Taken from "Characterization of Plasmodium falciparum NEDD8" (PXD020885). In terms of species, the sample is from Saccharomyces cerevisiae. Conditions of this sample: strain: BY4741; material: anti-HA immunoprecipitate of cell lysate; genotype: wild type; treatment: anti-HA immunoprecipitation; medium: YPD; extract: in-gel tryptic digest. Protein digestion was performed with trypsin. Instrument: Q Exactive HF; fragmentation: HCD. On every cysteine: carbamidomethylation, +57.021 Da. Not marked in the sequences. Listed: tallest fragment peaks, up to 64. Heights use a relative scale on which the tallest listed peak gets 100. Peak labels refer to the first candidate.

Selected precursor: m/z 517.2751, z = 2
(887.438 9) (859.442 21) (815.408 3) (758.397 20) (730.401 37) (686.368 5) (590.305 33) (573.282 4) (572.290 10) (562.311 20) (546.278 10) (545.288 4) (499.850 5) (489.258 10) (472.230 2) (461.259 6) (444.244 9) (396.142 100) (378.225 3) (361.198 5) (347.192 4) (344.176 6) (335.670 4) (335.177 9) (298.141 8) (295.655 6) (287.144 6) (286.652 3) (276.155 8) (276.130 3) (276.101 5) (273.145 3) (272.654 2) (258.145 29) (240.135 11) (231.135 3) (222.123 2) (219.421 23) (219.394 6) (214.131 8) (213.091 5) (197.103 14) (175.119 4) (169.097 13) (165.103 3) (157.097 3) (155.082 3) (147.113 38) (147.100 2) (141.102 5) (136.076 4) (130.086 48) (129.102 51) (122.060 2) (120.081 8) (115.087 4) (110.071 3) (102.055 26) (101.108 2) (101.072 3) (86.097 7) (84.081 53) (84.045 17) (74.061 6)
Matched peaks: 147.113: y1 +K; 276.155: y2 +E; 347.192: y3 +A; 444.244: y4 +P; 545.288: y5 +T; 214.131: b2 +GR; 361.198: b3 +F; 489.258: b4 +Q; 590.305: b5 +T; 295.655: b5++; 758.397: b7 +PA; 887.438: b8 +E; 129.102: y1-H2O; 130.086: y1-NH3; 258.145: y2-H2O; 197.103: b2-NH3; 472.230: b4-NH3; 572.290: b5-H2O; 573.282: b5-NH3; 286.652: b5-H2O++; 287.144: b5-NH3++; 335.177: b6-H2O++; 335.670: b6-NH3++; 461.259: a4; 562.311: a5; 730.401: a7; 859.442: a8; 298.141: internal PAE; 74.061: T immonium; 84.045: E-H2O immonium; 84.081: K-NH3 immonium; 101.072: Q immonium; 101.108: K immonium; 102.055: E immonium; 120.081: F immonium
Best candidate: GRFQTPAEK
Reliability: almost certain
Modified residues: none; Calculated monoisotopic mass: 1032.5352 Da; Bond coverage: 7 of 8; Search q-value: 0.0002; Observed mass: 1032.536 Da; Order not fixed by the main ion series: G1-R2